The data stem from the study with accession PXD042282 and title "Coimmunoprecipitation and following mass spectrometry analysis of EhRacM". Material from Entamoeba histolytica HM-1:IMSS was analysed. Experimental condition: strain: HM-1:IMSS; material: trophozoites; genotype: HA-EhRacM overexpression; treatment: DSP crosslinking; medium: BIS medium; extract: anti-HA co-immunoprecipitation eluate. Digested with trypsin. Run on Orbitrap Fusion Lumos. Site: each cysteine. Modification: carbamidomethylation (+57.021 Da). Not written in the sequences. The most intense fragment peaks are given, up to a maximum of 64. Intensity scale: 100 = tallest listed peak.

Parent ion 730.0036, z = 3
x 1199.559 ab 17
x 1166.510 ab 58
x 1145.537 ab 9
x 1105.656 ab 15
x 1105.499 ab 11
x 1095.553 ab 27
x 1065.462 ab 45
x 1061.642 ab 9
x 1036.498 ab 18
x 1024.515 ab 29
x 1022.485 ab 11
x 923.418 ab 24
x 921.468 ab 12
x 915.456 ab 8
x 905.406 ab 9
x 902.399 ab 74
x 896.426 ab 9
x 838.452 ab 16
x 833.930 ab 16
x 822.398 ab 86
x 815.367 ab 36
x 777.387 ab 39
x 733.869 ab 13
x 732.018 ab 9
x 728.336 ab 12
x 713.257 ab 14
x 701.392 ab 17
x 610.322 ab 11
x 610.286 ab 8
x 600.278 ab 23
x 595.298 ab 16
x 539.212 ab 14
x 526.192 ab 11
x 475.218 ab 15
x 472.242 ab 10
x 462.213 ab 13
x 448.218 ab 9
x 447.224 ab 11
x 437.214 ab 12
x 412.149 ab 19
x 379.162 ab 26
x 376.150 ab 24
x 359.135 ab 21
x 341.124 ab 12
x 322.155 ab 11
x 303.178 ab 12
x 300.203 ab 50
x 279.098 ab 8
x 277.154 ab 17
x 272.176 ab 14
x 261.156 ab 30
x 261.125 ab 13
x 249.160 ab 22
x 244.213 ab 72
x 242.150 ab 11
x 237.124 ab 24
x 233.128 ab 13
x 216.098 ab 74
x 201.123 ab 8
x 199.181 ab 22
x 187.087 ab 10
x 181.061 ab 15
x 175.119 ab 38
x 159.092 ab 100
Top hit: WLGHTPCAVTYSSQYFDR
Confidence: 99%
Elemental formula: C99H138N26O29S | Precursor mass error: +2.1 ppm | Bonds covered: 10 of 17 | Protein: glutamine--tRNA ligase (EHI_062700, C4M1P6) | Position in protein: 296-313 | Taxon: Entamoeba histolytica | Residues the ladder does not order: W1-T5, P6-A8, F16-D17
Interpreted peaks: 159.092 Imm-W, 175.119 y1, 272.176 a2, 359.135 internal TPC, 379.162 internal SQY, 437.214 y3, 462.213 b8++, 595.298 b5, 600.278 y4, 728.336 y5, 815.367 y6, 902.399 y7, 905.406 b8-H2O, 923.418 b8, 1022.485 b9, 1065.462 y8, 1166.510 y9